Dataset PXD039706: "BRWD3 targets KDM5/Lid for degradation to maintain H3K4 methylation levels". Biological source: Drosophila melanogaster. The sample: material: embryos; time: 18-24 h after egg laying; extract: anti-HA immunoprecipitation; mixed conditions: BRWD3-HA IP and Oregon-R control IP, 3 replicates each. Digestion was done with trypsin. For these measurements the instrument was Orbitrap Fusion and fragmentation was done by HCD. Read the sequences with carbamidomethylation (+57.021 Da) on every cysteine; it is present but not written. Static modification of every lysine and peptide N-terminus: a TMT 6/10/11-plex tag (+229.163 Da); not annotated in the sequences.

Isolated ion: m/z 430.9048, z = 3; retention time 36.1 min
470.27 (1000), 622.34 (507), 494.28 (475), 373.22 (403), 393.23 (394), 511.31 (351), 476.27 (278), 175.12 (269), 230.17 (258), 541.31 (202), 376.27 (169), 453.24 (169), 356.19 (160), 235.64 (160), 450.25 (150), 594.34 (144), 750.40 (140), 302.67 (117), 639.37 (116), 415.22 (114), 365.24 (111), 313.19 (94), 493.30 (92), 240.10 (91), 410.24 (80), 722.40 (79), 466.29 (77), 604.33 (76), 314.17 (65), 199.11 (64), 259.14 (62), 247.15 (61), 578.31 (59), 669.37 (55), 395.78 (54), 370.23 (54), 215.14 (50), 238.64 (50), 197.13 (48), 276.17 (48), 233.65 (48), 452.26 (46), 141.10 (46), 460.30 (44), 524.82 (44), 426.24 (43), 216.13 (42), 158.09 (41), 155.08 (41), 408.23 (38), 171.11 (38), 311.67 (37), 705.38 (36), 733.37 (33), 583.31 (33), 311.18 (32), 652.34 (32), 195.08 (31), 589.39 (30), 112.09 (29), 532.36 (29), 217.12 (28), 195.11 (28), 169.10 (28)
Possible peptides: {"YTQQAPPTR": 0.99}
Elemental formula: C54[13C]4H92N15[15N]O17
Monoisotopic mass: 1289.6931 Da
Precursor error: -0.4 ppm
Explained intensity: 70%
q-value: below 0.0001
Protein match: Eukaryotic translation initiation factor 4G1, isoform B (eIF4G1, A8DZ29)
Residues: 1499-1507
Taxon: Drosophila melanogaster
Precursor neutral mass: 1289.693 Da
Residues whose order the peaks leave open: none
Assignments: 175.12 y1 | 276.17 y2 | 373.22 y3 | 470.27 y4 | 235.64 y4++ | 541.31 y5 | 669.37 y6 | 393.23 b1 | 494.28 b2 | 622.34 b3 | 750.40 b4 | 158.09 y1-NH3 | 259.14 y2-NH3 | 356.19 y3-NH3 | 452.26 y4-H2O | 453.24 y4-NH3 | 652.34 y6-NH3 | 476.27 b2-H2O | 604.33 b3-H2O | 733.37 b4-NH3 | 365.24 a1 | 466.29 a2 | 594.34 a3 | 722.40 a4 | 141.10 internal AP-CO | 169.10 internal AP | 171.11 internal PT-CO | 195.11 internal PP | 199.11 internal PT | 112.09 imm. R-NH3 | 230.17 intact tag